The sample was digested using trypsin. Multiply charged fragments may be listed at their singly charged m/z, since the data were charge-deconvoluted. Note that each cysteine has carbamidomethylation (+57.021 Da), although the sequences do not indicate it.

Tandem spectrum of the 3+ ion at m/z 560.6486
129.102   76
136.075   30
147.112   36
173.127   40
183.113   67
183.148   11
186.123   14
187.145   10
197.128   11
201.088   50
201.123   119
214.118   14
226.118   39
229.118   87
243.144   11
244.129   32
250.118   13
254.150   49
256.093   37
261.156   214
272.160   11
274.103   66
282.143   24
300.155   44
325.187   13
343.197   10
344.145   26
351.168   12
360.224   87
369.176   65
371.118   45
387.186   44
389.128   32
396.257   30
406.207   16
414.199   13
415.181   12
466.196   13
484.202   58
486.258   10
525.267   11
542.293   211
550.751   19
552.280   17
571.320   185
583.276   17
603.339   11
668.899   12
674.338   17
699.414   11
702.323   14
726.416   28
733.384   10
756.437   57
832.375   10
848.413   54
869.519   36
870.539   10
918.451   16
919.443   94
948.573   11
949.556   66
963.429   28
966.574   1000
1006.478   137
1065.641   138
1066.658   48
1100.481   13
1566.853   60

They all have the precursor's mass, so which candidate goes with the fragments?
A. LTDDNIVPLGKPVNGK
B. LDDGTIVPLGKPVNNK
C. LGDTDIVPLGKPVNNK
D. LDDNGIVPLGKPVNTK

Choose B, LDDGTIVPLGKPVNNK.

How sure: fairly high, 95%
Assigned peaks:
129.102 y1-H2O
147.112 y1
186.123 int. GK
197.128 int. VP
201.123 a2
214.118 int. VN
229.118 b2
243.144 y2-H2O
244.129 y2-NH3
254.150 int. GTI-H2O
256.093 int. DGT-H2O
261.156 y2
272.160 int. GTI
274.103 int. DGT
344.145 b3
387.186 int. DGTI
389.128 int. DDGT
484.202 b5-H2O
571.320 y5
668.899 y13²⁺
699.414 y6
726.416 y14²⁺
756.437 y7
869.519 y8
966.574 y9
1065.641 y10
1566.853 y15